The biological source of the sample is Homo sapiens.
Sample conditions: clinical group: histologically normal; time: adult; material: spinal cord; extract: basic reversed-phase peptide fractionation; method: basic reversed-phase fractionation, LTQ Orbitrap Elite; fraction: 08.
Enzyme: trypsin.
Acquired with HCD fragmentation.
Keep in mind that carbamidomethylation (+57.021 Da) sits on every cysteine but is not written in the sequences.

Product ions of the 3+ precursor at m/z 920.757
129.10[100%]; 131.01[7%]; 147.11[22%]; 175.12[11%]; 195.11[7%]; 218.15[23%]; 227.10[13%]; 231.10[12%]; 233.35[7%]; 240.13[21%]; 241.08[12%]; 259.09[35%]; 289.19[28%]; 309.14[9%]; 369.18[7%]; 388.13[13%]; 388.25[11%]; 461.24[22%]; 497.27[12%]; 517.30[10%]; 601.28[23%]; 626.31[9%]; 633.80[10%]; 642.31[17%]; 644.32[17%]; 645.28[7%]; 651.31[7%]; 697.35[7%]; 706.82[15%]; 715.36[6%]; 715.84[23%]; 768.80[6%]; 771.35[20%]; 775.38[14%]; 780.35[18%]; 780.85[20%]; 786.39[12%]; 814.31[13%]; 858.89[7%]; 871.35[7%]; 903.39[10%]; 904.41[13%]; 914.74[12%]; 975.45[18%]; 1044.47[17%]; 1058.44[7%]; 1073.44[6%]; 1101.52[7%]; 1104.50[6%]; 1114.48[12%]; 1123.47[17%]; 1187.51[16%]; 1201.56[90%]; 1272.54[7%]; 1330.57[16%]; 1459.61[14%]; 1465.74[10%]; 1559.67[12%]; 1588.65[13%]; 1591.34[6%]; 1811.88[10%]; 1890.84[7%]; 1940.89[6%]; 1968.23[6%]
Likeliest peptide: EEKKEAAEEKEEEPEAEEEEVAAK [0.99]
Chemical formula: C114H182N28O51; Explained intensity: 70%; Cleavages seen: 17 of 23; Order not fixed by the main ion series: K3-E5, K10-E11
Fragment ions: 129.10 -> y1-H2O; 147.11 -> y1; 218.15 -> y2; 227.10 -> int. EP; 231.10 -> a2; 241.08 -> b2-H2O; 259.09 -> b2; 289.19 -> y3; 369.18 -> b3-H2O; 388.13 -> int. EEE; 388.25 -> y4; 497.27 -> b4-H2O; 517.30 -> y5; 601.28 -> y11^2; 626.31 -> b5-H2O; 642.31 -> b11-H2O^2; 644.32 -> b5; 651.31 -> b11^2; 697.35 -> b6-H2O; 706.82 -> b12-H2O^2; 715.36 -> b6; 715.84 -> b12^2; 771.35 -> b13-H2O^2; 775.38 -> y7; 780.35 -> b13^2; 780.85 -> b13^2+i; 786.39 -> b7; 858.89 -> y15^2; 904.41 -> y8; 914.74 -> p-H2O^3; 975.45 -> y9; 1044.47 -> b9; 1104.50 -> y10; 1114.48 -> y20-H2O^2; 1201.56 -> y11